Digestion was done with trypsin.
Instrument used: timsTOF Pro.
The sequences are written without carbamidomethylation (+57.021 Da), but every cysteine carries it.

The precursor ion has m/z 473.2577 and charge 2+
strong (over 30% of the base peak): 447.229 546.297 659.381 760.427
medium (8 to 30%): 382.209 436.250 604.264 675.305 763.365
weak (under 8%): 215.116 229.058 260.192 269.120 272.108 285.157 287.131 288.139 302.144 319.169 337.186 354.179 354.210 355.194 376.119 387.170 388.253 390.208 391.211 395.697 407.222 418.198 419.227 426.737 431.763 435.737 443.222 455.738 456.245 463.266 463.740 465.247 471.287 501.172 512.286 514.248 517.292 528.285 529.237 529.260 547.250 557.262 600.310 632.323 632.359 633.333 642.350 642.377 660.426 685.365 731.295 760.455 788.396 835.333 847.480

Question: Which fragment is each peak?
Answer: 319.169 y3; 390.208 y4; 447.229 y5; 546.297 y6; 659.381 y7; 760.427 y8; 287.131 b3; 302.144 y3-NH3; 528.285 y6-H2O; 642.350 y7-NH3; 435.737 y9-H2O(2+); 269.120 b3-H2O; 382.209 b4-H2O

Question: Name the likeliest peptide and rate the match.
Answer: GQTLVGASGR (almost certain)

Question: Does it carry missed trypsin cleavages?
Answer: None were missed.